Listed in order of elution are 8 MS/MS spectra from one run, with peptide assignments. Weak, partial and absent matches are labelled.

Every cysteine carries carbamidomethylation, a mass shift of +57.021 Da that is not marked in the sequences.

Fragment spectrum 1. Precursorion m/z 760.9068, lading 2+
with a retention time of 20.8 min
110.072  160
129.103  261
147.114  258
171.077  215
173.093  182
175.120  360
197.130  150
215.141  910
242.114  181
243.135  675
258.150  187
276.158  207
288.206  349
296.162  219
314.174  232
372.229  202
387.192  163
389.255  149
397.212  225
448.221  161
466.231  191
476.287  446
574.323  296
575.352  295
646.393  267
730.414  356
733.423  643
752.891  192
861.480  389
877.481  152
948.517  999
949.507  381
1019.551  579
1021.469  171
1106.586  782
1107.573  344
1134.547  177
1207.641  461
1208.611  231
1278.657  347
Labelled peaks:
173.093 int. AT
175.120 y1
215.141 a2
243.135 b2
288.206 y2
296.162 b3-18
314.174 b3
372.229 y3-17
389.255 y3
397.212 b4-18
476.287 y4
575.352 y5
646.393 y6
733.423 y7
861.480 y8
948.517 y9
1019.551 y10
1106.586 y11
1207.641 y12
1278.657 y13
Interpretation: ELATSASQSAVSTLR
Est. probability: 99%

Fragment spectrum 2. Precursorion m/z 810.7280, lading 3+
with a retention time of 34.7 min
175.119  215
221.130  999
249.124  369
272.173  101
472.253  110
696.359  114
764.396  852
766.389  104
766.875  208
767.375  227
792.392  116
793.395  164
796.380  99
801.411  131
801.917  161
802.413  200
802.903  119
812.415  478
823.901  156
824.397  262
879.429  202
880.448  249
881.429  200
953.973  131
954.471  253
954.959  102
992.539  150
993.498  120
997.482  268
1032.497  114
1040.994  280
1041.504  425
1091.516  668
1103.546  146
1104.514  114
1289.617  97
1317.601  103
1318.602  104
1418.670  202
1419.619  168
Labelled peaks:
175.119 y1
221.130 a2
249.124 b2
764.396 y6
766.389 b7-18
766.875 y13^2
767.375 b14-18^2
823.901 y14^2
824.397 y14^2 isotope
879.429 y7
880.448 y15^2
953.973 y16^2
954.471 y16^2 isotope
954.959 b17-18^2
997.482 y17^2
1032.497 y18-17^2
1040.994 y18^2
1041.504 y18^2 isotope
1091.516 y9
1289.617 y11
Interpretation: TFTSSFLNSRPTPDDPYEVTR
Est. probability: 90%

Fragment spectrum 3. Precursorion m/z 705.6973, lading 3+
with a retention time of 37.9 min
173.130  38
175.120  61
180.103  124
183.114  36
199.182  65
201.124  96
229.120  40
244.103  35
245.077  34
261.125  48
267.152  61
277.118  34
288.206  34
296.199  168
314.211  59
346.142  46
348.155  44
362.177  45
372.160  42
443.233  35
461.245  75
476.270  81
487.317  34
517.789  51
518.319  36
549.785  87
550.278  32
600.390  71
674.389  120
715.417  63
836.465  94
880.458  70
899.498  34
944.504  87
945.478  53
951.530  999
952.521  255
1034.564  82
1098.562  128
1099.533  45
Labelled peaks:
199.182 a2
476.270 y4
944.504 y8
Interpretation: LLADEYTFAFPPHHDTIK
Est. probability: 60%

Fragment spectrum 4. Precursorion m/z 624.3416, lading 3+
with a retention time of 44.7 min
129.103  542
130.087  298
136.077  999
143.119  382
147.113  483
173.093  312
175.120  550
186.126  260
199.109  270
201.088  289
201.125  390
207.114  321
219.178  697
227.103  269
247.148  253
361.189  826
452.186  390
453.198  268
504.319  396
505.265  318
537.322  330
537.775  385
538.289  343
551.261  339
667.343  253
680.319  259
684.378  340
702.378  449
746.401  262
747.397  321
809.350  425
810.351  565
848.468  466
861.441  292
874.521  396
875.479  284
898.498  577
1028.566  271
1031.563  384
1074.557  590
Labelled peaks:
129.103 y1-18
130.087 y1-17
147.113 y1
504.319 y4
537.775 y10^2
667.343 b6-17
684.378 b6
848.468 y8
1074.557 y10
Interpretation: NTQIQVLPEGGETPIFK
Est. probability: 90%

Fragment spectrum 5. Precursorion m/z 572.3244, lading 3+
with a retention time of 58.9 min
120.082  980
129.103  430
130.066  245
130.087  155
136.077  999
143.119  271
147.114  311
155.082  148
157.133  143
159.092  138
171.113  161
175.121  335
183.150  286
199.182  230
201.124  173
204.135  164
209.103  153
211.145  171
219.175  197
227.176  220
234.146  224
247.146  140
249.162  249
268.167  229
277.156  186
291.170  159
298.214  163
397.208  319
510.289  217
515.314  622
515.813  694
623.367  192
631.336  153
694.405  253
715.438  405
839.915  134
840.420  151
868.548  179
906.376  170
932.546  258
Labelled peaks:
120.082 immonium F
129.103 y1-18
130.087 y1-17
136.077 immonium Y
147.114 y1
204.135 y2
249.162 a2
277.156 b2
291.170 y3
715.438 y7
Interpretation: YIVFVTNYPLTISGK
Est. probability: 90%

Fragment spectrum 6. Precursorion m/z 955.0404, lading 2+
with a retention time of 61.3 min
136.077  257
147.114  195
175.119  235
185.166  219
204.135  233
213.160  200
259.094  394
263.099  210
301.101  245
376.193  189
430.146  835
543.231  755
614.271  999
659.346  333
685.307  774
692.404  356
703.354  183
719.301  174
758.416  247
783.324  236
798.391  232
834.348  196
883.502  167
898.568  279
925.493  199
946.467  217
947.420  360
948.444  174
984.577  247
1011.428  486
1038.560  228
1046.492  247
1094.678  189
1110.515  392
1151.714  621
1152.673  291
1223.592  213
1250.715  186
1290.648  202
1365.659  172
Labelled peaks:
147.114 y1
204.135 y2
263.099 b2
376.193 b3
659.346 y7
758.416 y8
925.493 b8
984.577 y10
1038.560 b9
1250.715 b11
Interpretation: DFLLGEHLLLVGNQGVGK
Est. probability: 90%

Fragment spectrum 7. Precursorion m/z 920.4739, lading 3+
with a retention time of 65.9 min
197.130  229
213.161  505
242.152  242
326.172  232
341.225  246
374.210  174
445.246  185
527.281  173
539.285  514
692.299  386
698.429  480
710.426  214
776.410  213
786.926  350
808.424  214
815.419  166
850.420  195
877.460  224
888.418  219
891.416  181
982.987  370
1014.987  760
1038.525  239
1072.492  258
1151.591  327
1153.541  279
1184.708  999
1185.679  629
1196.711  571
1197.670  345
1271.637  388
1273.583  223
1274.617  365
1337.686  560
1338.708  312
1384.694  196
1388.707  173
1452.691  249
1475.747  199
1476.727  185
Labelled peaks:
213.161 b2
341.225 b4
374.210 y4
445.246 y5
539.285 y11^2
776.410 y8
877.460 y9
982.987 y20-64^2
1014.987 y20^2
1153.541 y22^2
1337.686 y13
1388.707 y14-64
1452.691 y14
Interpretation: VLAGLYNPGDGHIDPYSLTM(ox)ALAAGAR
Est. probability: 90%

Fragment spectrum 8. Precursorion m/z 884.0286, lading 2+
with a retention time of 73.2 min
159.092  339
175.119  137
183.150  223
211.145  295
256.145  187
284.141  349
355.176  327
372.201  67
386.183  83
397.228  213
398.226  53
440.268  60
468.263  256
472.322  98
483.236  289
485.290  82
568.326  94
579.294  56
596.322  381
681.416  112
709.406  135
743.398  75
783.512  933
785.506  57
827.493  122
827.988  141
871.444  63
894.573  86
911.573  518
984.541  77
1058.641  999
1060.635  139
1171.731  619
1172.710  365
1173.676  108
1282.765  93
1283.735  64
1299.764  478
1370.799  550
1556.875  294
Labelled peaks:
159.092 immonium W
175.119 y1
183.150 a2
211.145 b2
256.145 int. PW-28
284.141 int. PW
355.176 int. PWA
386.183 int. WAQ
397.228 b3
440.268 a4
468.263 b4
472.322 y4
483.236 int. PWAQ
568.326 a5
579.294 b5-17
596.322 b5
681.416 a6
709.406 b6
783.512 y7
827.493 y14^2
827.988 y14^2 isotope
911.573 y8
984.541 b8
1058.641 y9
1171.731 y10
1282.765 y11-17
1299.764 y11
1370.799 y12
1556.875 y13
Interpretation: LPWAQLFQPTIALLR
Est. probability: 99%

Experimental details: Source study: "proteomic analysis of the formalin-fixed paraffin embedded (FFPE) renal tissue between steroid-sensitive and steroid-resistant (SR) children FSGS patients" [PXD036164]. The sample was prepared from Homo sapiens. Experimental condition: material: kidney biopsy, formalin-fixed paraffin-embedded; clinical group: focal segmental glomerulosclerosis (children). Proteins were proteolysed with trypsin. MS instrument: Q Exactive HF | fragmentation: HCD.